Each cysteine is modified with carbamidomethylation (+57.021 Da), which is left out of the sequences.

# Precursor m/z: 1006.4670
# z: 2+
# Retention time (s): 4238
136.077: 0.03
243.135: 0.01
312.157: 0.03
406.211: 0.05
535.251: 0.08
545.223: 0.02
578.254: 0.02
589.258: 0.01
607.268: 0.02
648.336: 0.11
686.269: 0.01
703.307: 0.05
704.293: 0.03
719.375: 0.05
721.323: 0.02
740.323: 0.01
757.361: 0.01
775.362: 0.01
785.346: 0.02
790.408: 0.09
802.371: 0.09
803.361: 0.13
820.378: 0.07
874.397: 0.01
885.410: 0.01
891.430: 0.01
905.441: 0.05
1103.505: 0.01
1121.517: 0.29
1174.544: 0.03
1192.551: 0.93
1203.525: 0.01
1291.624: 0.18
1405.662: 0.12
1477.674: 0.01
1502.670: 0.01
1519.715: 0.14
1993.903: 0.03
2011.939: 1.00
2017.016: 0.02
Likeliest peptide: ELSYNNVADTDAALECVK (very strong)
Bonds covered: 12 of 17; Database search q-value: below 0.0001; Neutral mass: 2010.919 Da
Peaks accounted for:
136.077: imm Y
243.135: b_2
312.157: b_3-H2O
406.211: y_3
535.251: y_4
589.258: b_5-H2O
607.268: b_5
648.336: y_5
703.307: b_6-H2O
704.293: b_6-NH3
719.375: y_6
721.323: b_6
790.408: y_7
802.371: b_7-H2O
803.361: b_7-NH3
820.378: b_7
874.397: b_8-NH3
885.410: y_16++
891.430: b_8
905.441: y_8
1103.505: y_10-H2O
1121.517: y_10
1174.544: y_11-H2O
1192.551: y_11
1291.624: y_12
1405.662: y_13
1477.674: b_14
1502.670: y_14-NH3
1519.715: y_14
2011.939: p

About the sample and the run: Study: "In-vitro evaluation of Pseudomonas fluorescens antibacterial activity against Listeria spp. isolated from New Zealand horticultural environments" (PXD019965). Sample from Pseudomonas fluorescens. Cultures grown 24 h in BHI broth, pelleted; whole-cell lysates urea-denatured, cysteines alkylated with iodoacetamide, trypsin digested; nanoLC-MS/MS on TripleTOF 6600 with information-dependent acquisition, ProteinPilot search against UniProt P. fluorescens. Conditions of this sample: material: cells; medium: BHI broth; time: 24 h growth; extract: whole-cell lysate, tryptic digest. The digest was prepared with trypsin. The mass spectrometer used for acquisition was TripleTOF 6600.